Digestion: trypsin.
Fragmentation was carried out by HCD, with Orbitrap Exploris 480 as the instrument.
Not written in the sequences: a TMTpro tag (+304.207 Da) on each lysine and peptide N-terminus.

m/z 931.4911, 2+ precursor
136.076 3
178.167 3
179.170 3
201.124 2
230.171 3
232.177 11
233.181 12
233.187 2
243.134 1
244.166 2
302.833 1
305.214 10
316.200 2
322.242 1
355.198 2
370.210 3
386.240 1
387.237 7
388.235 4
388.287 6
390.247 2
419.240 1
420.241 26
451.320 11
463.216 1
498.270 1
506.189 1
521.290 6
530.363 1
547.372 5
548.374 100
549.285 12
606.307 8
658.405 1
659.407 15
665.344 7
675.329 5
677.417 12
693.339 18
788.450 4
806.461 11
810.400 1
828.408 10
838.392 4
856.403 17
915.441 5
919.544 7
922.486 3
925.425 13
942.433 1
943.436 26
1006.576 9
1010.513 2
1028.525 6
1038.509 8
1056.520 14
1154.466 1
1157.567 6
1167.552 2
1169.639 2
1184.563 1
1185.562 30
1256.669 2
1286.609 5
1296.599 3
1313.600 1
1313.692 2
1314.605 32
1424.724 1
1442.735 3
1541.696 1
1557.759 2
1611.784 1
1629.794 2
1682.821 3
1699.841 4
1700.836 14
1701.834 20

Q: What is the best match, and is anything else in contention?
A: DEGSYSLEEPK
Certainty: secure
Not ruled out: none

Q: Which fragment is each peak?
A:
451.32  y1
548.37  y2
677.42  y3
806.46  y4
919.54  y5
1006.58  y6
1169.64  y7
1256.67  y8
1313.69  y9
1442.74  y10
420.24  b1
549.29  b2
606.31  b3
693.34  b4
856.40  b5
943.44  b6
1056.52  b7
1185.56  b8
1314.61  b9
530.36  y2-H2O
659.41  y3-H2O
788.45  y4-H2O
1424.72  y10-H2O
675.33  b4-H2O
838.39  b5-H2O
925.43  b6-H2O
1038.51  b7-H2O
1167.55  b8-H2O
1296.60  b9-H2O
521.29  a2
665.34  a4
828.41  a5
915.44  a6
1028.53  a7
1157.57  a8
1286.61  a9
922.49  prec-H2O++
201.12  int SL
243.13  int LE
136.08  immonium Y
305.21  whole tag

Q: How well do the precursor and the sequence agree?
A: Taking 931.4874 as the calculated m/z, the error equals +4.0 ppm.

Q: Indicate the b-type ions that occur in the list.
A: b1, b2, b3, b4, b5, b6, b7, b8 and b9.